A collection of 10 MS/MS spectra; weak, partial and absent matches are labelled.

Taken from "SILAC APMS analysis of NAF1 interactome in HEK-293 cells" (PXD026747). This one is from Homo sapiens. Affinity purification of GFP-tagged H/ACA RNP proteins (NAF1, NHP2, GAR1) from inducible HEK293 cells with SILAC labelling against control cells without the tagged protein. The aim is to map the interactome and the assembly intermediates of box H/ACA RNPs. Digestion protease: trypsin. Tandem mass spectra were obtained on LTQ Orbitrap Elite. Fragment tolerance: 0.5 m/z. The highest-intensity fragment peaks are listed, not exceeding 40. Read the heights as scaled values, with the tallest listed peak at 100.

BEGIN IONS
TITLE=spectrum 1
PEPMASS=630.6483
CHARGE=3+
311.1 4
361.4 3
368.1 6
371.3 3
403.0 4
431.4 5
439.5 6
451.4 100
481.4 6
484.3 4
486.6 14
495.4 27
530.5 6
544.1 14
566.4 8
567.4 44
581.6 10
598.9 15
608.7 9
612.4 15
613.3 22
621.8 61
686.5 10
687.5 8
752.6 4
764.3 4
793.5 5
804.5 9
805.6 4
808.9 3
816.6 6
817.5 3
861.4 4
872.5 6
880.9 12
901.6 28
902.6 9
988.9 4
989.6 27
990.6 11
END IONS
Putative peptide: GAGAGHPGAGGAQPPDSPAGVR(+6.02)
ID confidence: 0.65
Lower-ranked matches: another sequence or form, 0.35
Measured neutral mass: 1888.923 Da
Annotation: y8 = 804.5 | y8++ = 403.0 | y9 = 901.6 | b6 = 451.4 | b12 = 861.4 | b12++ = 431.4 | b13 = 989.6 | b13++ = 495.4 | b14++ = 544.1 | y13-H2O++ = 598.9 | b7-H2O = 530.5 | b13-H2O++ = 486.6 | y8 isotope = 805.6 | y9 isotope = 902.6 | b13 isotope = 990.6

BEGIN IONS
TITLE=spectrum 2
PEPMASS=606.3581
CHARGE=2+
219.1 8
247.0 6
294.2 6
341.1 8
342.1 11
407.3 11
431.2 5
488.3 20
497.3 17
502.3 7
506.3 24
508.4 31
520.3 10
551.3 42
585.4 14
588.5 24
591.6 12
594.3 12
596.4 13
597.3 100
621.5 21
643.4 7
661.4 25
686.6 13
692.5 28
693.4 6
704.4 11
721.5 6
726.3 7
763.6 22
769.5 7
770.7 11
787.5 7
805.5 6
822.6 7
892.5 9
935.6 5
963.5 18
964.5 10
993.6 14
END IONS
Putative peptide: FATEAAITILR(+6.02)
ID confidence: 0.99
Backbone bonds with an ion: 8 of 10
Protein: T-complex protein 1 subunit alpha (TCP1, P17987)
Position in protein: 516-526
Measured neutral mass: 1210.702 Da
Annotation: y2 = 294.2 | y3 = 407.3 | y4 = 508.4 | y5 = 621.5 | y6 = 692.5 | y7 = 763.6 | y8 = 892.5 | y9 = 993.6 | y9++ = 497.3 | b2 = 219.1 | b5 = 520.3 | b7 = 704.4 | b8 = 805.5 | y9-H2O++ = 488.3 | b4-H2O = 431.2 | b5-H2O = 502.3 | b8-H2O = 787.5 | precursor-H2O++ = 597.3 | y6 isotope = 693.4

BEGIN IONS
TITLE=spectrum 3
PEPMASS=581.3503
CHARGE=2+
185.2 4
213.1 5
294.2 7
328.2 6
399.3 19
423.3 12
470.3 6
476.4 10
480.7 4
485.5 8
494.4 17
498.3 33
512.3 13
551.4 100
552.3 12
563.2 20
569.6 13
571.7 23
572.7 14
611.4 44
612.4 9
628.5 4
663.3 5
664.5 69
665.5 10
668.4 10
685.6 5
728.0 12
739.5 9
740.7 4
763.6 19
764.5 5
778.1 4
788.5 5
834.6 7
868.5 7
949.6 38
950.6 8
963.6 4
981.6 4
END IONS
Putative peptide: LVDAVLGAEIR(+6.02)
ID confidence: 0.99
Backbone bonds with an ion: 9 of 10
Protein: Protein deacetylase HDAC6 (HDAC6, Q9UBN7)
Position in protein: 194-204
Measured neutral mass: 1160.686 Da
Annotation: y2 = 294.2 | y3 = 423.3 | y4 = 494.4 | y5 = 551.4 | y6 = 664.5 | y7 = 763.6 | y8 = 834.6 | y9 = 949.6 | b2 = 213.1 | b3 = 328.2 | b4 = 399.3 | b5 = 498.3 | b6 = 611.4 | b7 = 668.4 | b8 = 739.5 | b9 = 868.5 | b10 = 981.6 | y4-H2O = 476.4 | b10-H2O = 963.6 | a2 = 185.2 | a5 = 470.3 | y5 isotope = 552.3 | b6 isotope = 612.4 | y6 isotope = 665.5 | b8 isotope = 740.7 | y7 isotope = 764.5 | y9 isotope = 950.6

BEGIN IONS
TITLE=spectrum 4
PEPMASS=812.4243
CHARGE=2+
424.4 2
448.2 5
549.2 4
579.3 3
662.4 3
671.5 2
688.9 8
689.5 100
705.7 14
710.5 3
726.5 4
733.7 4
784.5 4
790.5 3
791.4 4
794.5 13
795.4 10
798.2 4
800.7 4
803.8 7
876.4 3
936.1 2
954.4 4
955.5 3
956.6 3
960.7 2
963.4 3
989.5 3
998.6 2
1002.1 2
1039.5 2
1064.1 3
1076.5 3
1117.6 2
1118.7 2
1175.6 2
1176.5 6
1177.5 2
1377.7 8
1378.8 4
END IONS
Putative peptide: FVPYYDLFMPSLK(+4.03)
ID confidence: 0.99
Backbone bonds with an ion: 6 of 12
Measured neutral mass: 1622.834 Da
Annotation: y4 = 448.2 | y5 = 579.3 | y6 = 726.5 | y8 = 954.4 | y9 = 1117.6 | y11 = 1377.7 | y11++ = 689.5 | b9 = 1176.5 | y8 isotope = 955.5 | y9 isotope = 1118.7 | b9 isotope = 1177.5 | y11 isotope = 1378.8

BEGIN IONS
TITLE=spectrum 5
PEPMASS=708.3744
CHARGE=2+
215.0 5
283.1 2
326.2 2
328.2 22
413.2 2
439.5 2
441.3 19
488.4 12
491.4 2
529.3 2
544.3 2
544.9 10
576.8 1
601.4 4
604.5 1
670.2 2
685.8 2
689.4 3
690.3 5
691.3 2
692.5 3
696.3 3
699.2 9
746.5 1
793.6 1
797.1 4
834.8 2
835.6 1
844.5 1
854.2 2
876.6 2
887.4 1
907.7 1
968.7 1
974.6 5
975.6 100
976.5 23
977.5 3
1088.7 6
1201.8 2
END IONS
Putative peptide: DVLLPWYNAYR(+6.02)
ID confidence: 0.99
Backbone bonds with an ion: 5 of 10
Protein: Isoleucine--tRNA ligase, cytoplasmic (IARS1, P41252)
Position in protein: 651-661
Measured neutral mass: 1414.734 Da
Annotation: y4 = 529.3 | y5 = 692.5 | y7 = 975.6 | y7++ = 488.4 | y8 = 1088.7 | y8++ = 544.9 | y9++ = 601.4 | b2 = 215.0 | b3 = 328.2 | b4 = 441.3 | a4 = 413.2 | a6 = 696.3 | precursor-H2O++ = 699.2 | y7 isotope = 976.5

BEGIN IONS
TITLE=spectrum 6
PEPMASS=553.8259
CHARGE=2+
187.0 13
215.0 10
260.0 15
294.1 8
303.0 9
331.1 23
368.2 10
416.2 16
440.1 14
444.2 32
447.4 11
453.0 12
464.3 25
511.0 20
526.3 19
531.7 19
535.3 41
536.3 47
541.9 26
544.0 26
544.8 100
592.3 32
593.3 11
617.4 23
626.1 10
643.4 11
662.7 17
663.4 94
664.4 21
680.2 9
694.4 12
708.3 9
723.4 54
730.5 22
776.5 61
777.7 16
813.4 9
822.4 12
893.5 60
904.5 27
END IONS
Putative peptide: MAGAIAQGLIR(+6.02)
ID confidence: 0.99
Backbone bonds with an ion: 7 of 10
Protein: Pyrroline-5-carboxylate reductase 3 (PYCR3, Q53H96)
Position in protein: 19-29
Measured neutral mass: 1105.637 Da
Annotation: y2 = 294.1 | y4 = 464.3 | y5 = 592.3 | y6 = 663.4 | y7 = 776.5 | y9 = 904.5 | y9++ = 453.0 | b3 = 260.0 | b4 = 331.1 | b5 = 444.2 | b7 = 643.4 | b9 = 813.4 | a4 = 303.0 | a5 = 416.2 | precursor-H2O++ = 544.8 | y5 isotope = 593.3 | y6 isotope = 664.4 | y7 isotope = 777.7

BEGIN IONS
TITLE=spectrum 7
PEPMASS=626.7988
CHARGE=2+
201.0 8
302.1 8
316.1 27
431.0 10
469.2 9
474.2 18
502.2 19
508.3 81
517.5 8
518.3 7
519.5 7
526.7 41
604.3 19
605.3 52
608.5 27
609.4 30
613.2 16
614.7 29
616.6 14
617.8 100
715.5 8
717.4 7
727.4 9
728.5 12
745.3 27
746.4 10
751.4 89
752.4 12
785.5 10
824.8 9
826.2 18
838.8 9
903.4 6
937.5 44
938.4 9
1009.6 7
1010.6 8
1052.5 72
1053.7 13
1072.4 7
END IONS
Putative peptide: SLDWENPTER(+6.02)
ID confidence: 0.99
Backbone bonds with an ion: 5 of 9
Protein: Glycogen debranching enzyme (AGL, P35573)
Position in protein: 64-73
Measured neutral mass: 1251.583 Da
Annotation: y4 = 508.3 | y6 = 751.4 | y7 = 937.5 | y7++ = 469.2 | y8 = 1052.5 | y8++ = 526.7 | b2 = 201.0 | b3 = 316.1 | b4 = 502.2 | b6 = 745.3 | b9 = 1072.4 | y5-H2O = 604.3 | y5-NH3 = 605.3 | b5-H2O = 613.2 | b6-H2O = 727.4 | a4 = 474.2 | a6 = 717.4 | precursor-H2O++ = 617.8 | b6 isotope = 746.4 | y6 isotope = 752.4 | y7 isotope = 938.4

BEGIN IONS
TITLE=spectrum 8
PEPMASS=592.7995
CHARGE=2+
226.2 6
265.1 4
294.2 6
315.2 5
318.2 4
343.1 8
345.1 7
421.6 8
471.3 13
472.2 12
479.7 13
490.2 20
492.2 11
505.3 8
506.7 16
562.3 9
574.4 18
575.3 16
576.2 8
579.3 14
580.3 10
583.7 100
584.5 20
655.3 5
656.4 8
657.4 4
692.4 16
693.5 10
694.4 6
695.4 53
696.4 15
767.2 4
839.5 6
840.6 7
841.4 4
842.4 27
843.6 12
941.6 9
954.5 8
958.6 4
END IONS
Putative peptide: ATAVM(+15.99)PDGQFK(+4.03)
ID confidence: 0.80
Lower-ranked matches: another sequence or form, 0.20
Measured neutral mass: 1183.584 Da
Annotation: y6 = 695.4 | y7 = 842.4 | y8 = 941.6 | y8++ = 471.3 | y9++ = 506.7 | b4 = 343.1 | b5 = 490.2 | b3-H2O = 226.2 | a4 = 315.2 | precursor-H2O++ = 583.7 | y6 isotope = 696.4

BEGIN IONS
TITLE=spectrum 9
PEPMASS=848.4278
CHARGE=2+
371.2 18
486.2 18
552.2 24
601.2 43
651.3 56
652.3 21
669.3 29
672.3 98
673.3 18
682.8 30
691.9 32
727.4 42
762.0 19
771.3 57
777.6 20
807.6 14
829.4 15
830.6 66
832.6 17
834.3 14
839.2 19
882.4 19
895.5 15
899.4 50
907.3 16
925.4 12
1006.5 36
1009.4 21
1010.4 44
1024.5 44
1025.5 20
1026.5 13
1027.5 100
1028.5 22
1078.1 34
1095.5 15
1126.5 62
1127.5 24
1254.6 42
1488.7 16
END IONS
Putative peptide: ELAQQVQQVADDYGK(+4.03)
ID confidence: 0.99
Backbone bonds with an ion: 12 of 14
Protein: Probable ATP-dependent RNA helicase DDX17 (DDX17, Q92841)
Position in protein: 255-269
Measured neutral mass: 1694.841 Da
Annotation: y3 = 371.2 | y4 = 486.2 | y5 = 601.2 | y6 = 672.3 | y7 = 771.3 | y8 = 899.4 | y9 = 1027.5 | y10 = 1126.5 | y11 = 1254.6 | y12++ = 691.9 | y13++ = 727.4 | b6 = 669.3 | b8 = 925.4 | b9 = 1024.5 | b10 = 1095.5 | b13 = 1488.7 | y8-NH3 = 882.4 | y9-H2O = 1009.4 | y9-NH3 = 1010.4 | y12-H2O++ = 682.8 | b5-H2O = 552.2 | b6-H2O = 651.3 | b8-H2O = 907.3 | b9-H2O = 1006.5 | precursor-H2O++ = 839.2 | y6 isotope = 673.3 | b9 isotope = 1025.5 | y9 isotope = 1028.5 | y10 isotope = 1127.5

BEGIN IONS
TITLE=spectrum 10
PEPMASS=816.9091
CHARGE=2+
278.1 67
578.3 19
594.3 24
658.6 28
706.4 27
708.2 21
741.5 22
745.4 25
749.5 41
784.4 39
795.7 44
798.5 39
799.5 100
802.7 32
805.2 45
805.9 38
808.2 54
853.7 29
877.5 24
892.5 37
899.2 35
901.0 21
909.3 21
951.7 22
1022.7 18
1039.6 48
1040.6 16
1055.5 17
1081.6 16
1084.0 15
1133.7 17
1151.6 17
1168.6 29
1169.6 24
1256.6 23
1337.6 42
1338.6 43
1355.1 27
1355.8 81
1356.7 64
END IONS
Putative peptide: FAFVEFADQNSVPR(+6.02)
ID confidence: 0.99
Backbone bonds with an ion: 8 of 13
Protein: Splicing regulatory glutamine/lysine-rich protein 1 (SREK1, Q8WXA9)
Position in protein: 108-121
Measured neutral mass: 1631.804 Da
Annotation: y2 = 278.1 | y5 = 578.3 | y6 = 706.4 | y8 = 892.5 | y9 = 1039.6 | y10 = 1168.6 | b5 = 594.3 | b6 = 741.5 | b9 = 1055.5 | b10 = 1169.6 | b11 = 1256.6 | b12 = 1355.8 | b12-H2O = 1337.6 | b12-NH3 = 1338.6 | b10-H2O or y10-NH3 = 1151.6 | precursor-H2O++ = 808.2 | y9 isotope = 1040.6 | b12 isotope = 1356.7